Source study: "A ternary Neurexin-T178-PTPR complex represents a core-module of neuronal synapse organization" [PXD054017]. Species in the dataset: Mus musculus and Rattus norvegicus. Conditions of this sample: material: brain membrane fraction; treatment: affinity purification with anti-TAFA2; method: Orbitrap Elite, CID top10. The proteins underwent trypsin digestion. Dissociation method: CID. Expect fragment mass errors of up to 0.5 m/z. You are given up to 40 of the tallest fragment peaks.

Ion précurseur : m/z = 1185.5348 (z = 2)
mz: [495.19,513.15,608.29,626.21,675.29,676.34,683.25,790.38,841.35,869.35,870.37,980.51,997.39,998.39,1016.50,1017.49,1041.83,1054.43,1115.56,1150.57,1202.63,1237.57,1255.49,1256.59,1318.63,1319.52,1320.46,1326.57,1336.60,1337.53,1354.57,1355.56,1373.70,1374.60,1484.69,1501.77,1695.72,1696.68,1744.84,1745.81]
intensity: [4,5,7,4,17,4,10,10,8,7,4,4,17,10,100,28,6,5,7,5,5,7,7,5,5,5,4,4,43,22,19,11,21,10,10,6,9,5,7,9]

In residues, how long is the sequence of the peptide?
22 residues.

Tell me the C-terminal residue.
K, lysine.

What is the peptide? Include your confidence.
1. [Acetyl]-MDHSLGWQGNSVPEDGTEAGIK, probability 99%

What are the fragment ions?
495.19 is b(4)-H2O; 513.15 is b(4); 608.29 is b(5)-H2O; 626.21 is b(5); 675.29 is y(7); 676.34 is y(7) iso1; 683.25 is b(6); 790.38 is y(8); 841.35 is a(7); 869.35 is b(7); 870.37 is b(7) iso1; 980.51 is b(8)-NH3; 997.39 is b(8); 998.39 is b(8) iso1; 1016.50 is y(10); 1017.49 is y(10) iso1; 1054.43 is b(9); 1115.56 is y(11); 1150.57 is b(10)-H2O; 1202.63 is y(12); 1237.57 is b(11)-H2O; 1255.49 is b(11); 1256.59 is b(11) iso1; 1326.57 is a(12); 1336.60 is b(12)-H2O; 1354.57 is b(12); 1355.56 is b(12) iso1; 1373.70 is y(14); 1374.60 is y(14) iso1; 1484.69 is y(15)-NH3; 1501.77 is y(15); 1695.72 is b(15); 1696.68 is b(15) iso1; 1744.84 is y(17); 1745.81 is y(17) iso1